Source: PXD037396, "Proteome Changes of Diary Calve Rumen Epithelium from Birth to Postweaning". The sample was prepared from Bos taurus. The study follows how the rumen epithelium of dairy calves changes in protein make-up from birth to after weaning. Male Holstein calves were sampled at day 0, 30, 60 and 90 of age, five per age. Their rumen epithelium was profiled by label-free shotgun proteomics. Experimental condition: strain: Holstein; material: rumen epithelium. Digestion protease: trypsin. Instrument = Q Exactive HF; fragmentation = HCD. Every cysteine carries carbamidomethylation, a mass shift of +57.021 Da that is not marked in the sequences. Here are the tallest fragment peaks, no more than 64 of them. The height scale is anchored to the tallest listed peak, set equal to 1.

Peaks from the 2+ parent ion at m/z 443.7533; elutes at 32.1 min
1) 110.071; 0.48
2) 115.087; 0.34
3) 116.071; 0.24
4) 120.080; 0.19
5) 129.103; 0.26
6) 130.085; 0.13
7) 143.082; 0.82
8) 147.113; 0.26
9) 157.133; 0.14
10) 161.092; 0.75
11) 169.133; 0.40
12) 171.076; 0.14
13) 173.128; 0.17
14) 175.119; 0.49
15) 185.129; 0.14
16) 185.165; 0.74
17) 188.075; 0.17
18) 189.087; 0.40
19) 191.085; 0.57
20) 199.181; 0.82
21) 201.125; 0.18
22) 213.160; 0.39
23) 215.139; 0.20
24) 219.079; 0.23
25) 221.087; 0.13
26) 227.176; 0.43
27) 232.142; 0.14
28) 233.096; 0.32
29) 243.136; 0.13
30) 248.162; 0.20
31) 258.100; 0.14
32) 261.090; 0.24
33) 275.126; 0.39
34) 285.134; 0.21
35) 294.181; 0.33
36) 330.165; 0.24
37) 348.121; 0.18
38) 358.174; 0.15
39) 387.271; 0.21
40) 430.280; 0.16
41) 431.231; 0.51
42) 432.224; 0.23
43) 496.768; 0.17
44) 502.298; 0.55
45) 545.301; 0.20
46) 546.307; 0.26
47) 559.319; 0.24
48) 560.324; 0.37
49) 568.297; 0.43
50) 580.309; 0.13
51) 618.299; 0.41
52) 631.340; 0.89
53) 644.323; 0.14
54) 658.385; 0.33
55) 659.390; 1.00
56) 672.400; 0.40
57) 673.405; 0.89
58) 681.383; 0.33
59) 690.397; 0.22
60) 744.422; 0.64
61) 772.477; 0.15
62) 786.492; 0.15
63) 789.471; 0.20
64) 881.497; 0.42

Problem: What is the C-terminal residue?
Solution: Arginine [R].

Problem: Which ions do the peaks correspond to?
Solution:
y1 175.119
y3 387.271
y4 502.298
y5 631.340
y6 744.422
b2 143.082
y4-NH3²⁺ 243.136
a2 115.087

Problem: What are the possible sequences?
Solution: AALEDLVR, probability 99%

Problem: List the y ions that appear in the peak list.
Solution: y1, y3, y4, y5 and y6.

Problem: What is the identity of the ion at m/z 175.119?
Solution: The annotation at m/z 175.119 is y1, which stands for the last residue (R), charge 1+.

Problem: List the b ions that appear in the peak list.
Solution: b2.

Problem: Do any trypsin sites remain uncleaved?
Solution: No missed cleavages.